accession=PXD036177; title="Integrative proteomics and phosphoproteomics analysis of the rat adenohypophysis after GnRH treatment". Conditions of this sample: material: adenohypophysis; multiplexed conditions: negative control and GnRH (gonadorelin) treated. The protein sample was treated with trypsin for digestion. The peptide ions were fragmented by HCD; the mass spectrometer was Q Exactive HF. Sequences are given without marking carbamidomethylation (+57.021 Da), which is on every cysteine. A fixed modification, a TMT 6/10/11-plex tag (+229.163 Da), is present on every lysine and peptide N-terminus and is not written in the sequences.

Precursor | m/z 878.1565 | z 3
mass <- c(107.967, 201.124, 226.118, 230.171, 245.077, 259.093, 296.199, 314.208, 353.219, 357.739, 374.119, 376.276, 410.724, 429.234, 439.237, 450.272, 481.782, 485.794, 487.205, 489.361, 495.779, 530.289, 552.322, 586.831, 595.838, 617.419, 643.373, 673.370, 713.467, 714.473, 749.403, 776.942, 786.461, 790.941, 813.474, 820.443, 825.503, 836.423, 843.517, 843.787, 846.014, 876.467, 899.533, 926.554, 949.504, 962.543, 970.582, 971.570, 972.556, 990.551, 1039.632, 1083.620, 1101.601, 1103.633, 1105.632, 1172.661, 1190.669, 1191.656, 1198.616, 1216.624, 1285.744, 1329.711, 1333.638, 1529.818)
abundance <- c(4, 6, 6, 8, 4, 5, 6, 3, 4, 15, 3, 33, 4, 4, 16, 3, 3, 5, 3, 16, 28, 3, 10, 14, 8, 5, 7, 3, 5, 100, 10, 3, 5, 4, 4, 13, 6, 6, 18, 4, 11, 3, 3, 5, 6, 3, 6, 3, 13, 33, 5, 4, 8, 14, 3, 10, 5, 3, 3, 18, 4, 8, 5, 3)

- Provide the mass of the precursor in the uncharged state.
  2631.448 Da, the result of (m/z minus 1.00728) times 3.

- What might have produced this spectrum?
  1. M[+15.9949]ITSAAGIISLLDEEEPQLK [99%]

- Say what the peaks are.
  201.124 = IS internal; 226.118 = PQ internal; 230.171 = cleaved tag; 245.077 = DE internal; 259.093 = EE internal; 296.199 = IIS-H2O internal; 314.208 = IIS internal; 357.739 = y4++; 374.119 = DEE internal; 376.276 = y1; 429.234 = SLLD internal; 487.205 = LDEE internal; 489.361 = y2; 617.419 = y3; 714.473 = y4; 749.403 = b5; 820.443 = b6; 825.503 = y5-H2O; 843.517 = y5; 926.554 = b8-CH4SO; 972.556 = y6; 990.551 = b8; 1039.632 = b9-CH4SO; 1101.601 = y7; 1103.633 = b9; 1172.661 = b10-H2O; 1190.669 = b10; 1198.616 = y8-H2O; 1216.624 = y8; 1285.744 = b11-H2O; 1329.711 = y9; 1529.818 = y11

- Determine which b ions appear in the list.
  b5, b6, b8, b9 and b10.

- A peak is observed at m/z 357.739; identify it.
  The m/z 357.739 peak is y4++, meaning the last 4 residues (PQLK), charge 2+.

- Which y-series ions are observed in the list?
  y1, y2, y3, y4, y5, y6, y7, y8, y9 and y11.

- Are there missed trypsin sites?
  Count: 0.